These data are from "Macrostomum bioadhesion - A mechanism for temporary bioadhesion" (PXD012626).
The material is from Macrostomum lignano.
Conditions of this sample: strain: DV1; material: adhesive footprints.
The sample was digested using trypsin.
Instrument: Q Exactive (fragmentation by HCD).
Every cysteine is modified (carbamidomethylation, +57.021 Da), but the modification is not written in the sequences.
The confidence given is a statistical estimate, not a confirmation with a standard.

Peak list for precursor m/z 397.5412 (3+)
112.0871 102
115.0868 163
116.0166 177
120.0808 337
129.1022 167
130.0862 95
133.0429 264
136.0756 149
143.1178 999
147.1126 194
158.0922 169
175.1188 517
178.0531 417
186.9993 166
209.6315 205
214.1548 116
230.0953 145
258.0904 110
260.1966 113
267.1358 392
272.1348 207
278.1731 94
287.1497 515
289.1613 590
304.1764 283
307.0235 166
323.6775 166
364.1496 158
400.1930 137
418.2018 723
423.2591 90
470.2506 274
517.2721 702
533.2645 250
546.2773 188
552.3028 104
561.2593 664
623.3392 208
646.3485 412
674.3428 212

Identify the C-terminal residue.
Arginine, symbol R.

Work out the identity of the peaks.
[(175.1188, "y1 +R"), (289.1613, "y2 +N"), (418.2018, "y3 +E"), (517.2721, "y4 +V"), (304.1764, "b2 +FR"), (561.2593, "b4 +PC"), (674.3428, "b5 +I"), (158.0922, "y1-NH3"), (272.1348, "y2-NH3"), (400.1930, "y3-H2O"), (287.1497, "b2-NH3"), (533.2645, "a4"), (646.3485, "a5"), (230.0953, "internal PC-CO"), (258.0904, "internal PC"), (112.0871, "immonium R-NH3"), (120.0808, "immonium F"), (133.0429, "immonium C(cam)")]

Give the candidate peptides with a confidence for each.
#1 FRPCIVENR | 0.99

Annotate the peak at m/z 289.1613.
That peak, m/z 289.1613, is y2: the last 2 residues (NR), charge 1+.